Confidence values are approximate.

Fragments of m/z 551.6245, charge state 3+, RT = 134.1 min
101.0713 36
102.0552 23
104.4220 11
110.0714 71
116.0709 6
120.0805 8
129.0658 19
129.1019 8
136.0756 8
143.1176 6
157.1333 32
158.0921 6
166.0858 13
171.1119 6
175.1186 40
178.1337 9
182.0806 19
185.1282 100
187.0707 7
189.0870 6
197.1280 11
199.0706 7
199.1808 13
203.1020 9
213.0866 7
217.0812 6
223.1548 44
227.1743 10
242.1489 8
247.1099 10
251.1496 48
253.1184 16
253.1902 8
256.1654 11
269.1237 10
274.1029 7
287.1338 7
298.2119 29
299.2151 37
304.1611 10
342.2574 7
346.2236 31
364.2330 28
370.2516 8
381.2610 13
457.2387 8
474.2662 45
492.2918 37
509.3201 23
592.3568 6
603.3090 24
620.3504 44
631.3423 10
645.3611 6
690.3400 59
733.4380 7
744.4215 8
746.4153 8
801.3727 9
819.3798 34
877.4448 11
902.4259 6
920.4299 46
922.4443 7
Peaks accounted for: y(1) (175.1186) | y(2) (304.1611) | y(4) (474.2662) | y(5) (603.3090) | y(6) (690.3400) | y(7) (819.3798) | y(8) (920.4299) | b(2) (251.1496) | b(3) (364.2330) | b(4) (492.2918) | b(5) (620.3504) | b(6) (733.4380) | y(1)-NH3 (158.0921) | y(2)-NH3 (287.1338) | y(4)-NH3 (457.2387) | y(7)-H2O (801.3727) | y(8)-H2O (902.4259) | b(3)-H2O (346.2236) | a(2) (223.1548) | a(5) (592.3568) | int GL-CO (143.1176) | int GL (171.1119) | int EG (187.0707) | int ES-CO (189.0870) | int ES-H2O (199.0706) | int IL-CO (199.1808) | int ES (217.0812) | int IL (227.1743) | int LQ (242.1489) | int SEG (274.1029) | imm(Q) (101.0713) | imm(E) (102.0552) | imm(H) (110.0714)
Candidates:
1. HILQQLTESEGLER: 0.99
Formula: C70H117N21O25; Monoisotopic mass: 1651.8529 Da; Precursor mass error: -0.8 ppm; Backbone bonds with an ion: 11 of 13; Source protein: oxoglutarate dehydrogenase (succinyl-transferring) (sucA, A0ABR4RIU2); Location: 210-223; Protein's organism: Bordetella bronchiseptica; Measured neutral mass: 1651.852 Da

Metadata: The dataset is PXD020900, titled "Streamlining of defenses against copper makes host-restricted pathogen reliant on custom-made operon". The sample comes from Bordetella bronchiseptica. Recorded for this sample: material: cells; medium: Stainer-Scholte medium. The enzyme used for digestion was trypsin. Instrument used: Q Exactive.